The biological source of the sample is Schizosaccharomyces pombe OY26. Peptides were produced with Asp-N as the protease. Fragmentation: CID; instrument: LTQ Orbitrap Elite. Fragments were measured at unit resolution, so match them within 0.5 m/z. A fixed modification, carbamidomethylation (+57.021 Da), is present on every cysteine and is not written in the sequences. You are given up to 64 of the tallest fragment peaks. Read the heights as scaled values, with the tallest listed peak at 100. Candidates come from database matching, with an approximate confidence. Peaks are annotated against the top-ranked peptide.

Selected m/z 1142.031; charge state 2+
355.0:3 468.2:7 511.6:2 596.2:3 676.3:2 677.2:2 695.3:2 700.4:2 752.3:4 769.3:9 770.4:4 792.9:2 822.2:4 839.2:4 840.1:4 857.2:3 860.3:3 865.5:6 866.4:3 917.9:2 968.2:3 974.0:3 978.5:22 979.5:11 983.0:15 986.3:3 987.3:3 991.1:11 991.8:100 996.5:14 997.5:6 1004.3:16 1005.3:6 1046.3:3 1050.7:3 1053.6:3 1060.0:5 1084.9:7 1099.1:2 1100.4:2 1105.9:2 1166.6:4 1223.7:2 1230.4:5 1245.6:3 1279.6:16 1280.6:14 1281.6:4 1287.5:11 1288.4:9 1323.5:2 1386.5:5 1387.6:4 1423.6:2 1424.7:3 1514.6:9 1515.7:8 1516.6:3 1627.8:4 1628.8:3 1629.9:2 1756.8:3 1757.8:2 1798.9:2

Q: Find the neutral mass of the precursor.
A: Neutral mass: 2282.047 Da; formula: (m/z − 1.00728) × 2.

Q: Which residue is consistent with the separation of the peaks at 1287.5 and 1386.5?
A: The residue matching the gap of 99.0 is valine (V), residue mass 99.1.

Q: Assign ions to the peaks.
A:
y7: 860.3
y9: 1004.3
y12: 1287.5
y13: 1386.5
y14: 1514.6
y15: 1627.8
y16: 1756.8
y18(2+): 991.8
b6: 769.3
b8: 996.5
b9: 1053.6
b10: 1166.6
b11: 1279.6
b13: 1423.6
b16: 1798.9
y9-H2O: 986.3
y10-NH3: 1100.4
b6-NH3: 752.3
b8-H2O or b18-NH3(2+): 978.5
b6 iso1: 770.4
b8 iso1: 997.5
y9 iso1: 1005.3
b11 iso1: 1280.6
y12 iso1: 1288.4
y13 iso1: 1387.6
y14 iso1: 1515.7
y15 iso1: 1628.8
y16 iso1: 1757.8

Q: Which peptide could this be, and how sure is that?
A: DWPQELKVGLIGSCTNSSYE
Probability: 0.99

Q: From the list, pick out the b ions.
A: b6, b8, b9, b10, b11, b13 and b16.

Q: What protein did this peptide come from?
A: Aconitate hydratase, mitochondrial (SPAC24C9.06c, O13966), residues 379 to 398.

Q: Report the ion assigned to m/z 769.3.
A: The signal at m/z 769.3 is annotated b6: the first 6 residues (DWPQEL), charge 1+.

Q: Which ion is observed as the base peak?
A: The identity of the m/z 991.8 peak is y18(2+): the last 18 residues (PQELKVGLIGSCTNSSYE), charge 2+.